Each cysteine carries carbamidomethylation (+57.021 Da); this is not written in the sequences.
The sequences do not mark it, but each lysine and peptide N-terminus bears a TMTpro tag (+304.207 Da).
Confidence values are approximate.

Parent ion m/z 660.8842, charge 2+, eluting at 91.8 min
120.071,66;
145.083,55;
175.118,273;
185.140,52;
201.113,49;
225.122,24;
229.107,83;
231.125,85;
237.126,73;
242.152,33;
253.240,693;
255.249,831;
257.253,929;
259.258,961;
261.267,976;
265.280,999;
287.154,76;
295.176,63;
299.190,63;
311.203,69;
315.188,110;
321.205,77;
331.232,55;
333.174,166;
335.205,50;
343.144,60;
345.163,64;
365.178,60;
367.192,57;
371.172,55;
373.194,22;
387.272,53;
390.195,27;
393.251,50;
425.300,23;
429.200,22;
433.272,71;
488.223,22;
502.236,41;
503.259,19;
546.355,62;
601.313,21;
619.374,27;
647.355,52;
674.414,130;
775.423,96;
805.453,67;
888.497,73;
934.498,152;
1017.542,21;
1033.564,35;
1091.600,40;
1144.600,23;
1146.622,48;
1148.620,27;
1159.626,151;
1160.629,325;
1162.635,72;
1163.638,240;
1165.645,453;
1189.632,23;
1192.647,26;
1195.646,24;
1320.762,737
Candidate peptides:
1. QLQMEVIR	0.90
Chemical formula: C51[13C]7H102N14[15N]2O16S
Share of listed intensity explained: 16%
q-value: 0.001
Neutral mass: 1319.754 Da
Order not fixed by the main ion series: none
Peaks accounted for: y1 at 175.118 | y3 at 387.272 | y5 at 647.355 | y7 at 888.497 | b1 at 433.272 | b2 at 546.355 | b3 at 674.414 | b4 at 805.453 | b5 at 934.498 | b6 at 1033.564 | parent at 1320.762

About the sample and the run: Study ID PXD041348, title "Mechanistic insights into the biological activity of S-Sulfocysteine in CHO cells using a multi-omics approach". Organism(s): Cricetulus griseus. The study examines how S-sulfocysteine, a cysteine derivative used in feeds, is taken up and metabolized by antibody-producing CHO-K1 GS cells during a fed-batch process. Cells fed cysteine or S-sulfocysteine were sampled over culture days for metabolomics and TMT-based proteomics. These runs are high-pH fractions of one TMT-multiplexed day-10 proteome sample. Experimental condition: run type: fraction series; strain: CHO-K1 GS; material: cells; extract: tryptic peptides, high pH reversed-phase fraction; fraction: fraction 3. Cleavage enzyme: trypsin. MS instrument: timsTOF Pro.